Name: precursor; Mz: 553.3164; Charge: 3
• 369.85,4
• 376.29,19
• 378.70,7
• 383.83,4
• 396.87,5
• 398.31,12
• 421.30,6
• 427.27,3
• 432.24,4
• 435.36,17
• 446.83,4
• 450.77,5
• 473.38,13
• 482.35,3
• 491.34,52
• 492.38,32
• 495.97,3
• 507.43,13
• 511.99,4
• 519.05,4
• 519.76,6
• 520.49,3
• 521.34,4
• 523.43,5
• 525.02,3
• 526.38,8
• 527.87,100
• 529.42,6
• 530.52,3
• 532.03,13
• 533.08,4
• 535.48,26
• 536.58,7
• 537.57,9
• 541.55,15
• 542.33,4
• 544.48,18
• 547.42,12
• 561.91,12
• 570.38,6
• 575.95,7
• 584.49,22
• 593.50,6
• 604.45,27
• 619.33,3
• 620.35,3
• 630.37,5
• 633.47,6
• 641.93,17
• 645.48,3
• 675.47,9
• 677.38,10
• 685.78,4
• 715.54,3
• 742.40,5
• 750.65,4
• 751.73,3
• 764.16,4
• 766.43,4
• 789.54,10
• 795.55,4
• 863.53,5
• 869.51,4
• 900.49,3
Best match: (tmt)-HLM(ox)ELNALDK(tmt)
Conf.: 0.99
Alternatives: n/a
Modifications: a TMT 6/10/11-plex tag on the N-terminus, oxidation on M3 and a TMT 6/10/11-plex tag on K10
Precursor mass error: -0.1 ppm
Intensity explained: 48%
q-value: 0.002
Organism: Homo sapiens
Neutral mass: 1656.927 Da
Order not shown by the fragments: H1-L5
Fragment assignments:
376.29: y1
491.34: y2
604.45: y3
675.47: y4
789.54: y5
869.51: b5
435.36: b5++
527.87: b7++
584.49: b8++
641.93: b9++
473.38: y2-H2O
507.43: y7-H2O++
547.42: p-H2O+++

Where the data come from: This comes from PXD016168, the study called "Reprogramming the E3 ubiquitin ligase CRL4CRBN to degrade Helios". The biological source of the sample is Homo sapiens. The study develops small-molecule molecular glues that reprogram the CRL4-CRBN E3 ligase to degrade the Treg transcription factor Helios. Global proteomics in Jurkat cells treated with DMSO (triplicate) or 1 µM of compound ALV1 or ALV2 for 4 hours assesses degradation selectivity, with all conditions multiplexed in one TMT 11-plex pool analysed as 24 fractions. Recorded for this sample: run type: fraction series; strain: Jurkat; material: cells; health: T-cell acute lymphoblastic leukemia cell line; time: 4 hours; tmt channels: vehicle (DMSO) x3, ALV1 1 µM, ALV2 1 µM; fraction: 10. Protease used: trypsin. Setup: Orbitrap Fusion Lumos, CID. Fragment m/z values are accurate only to about 0.5.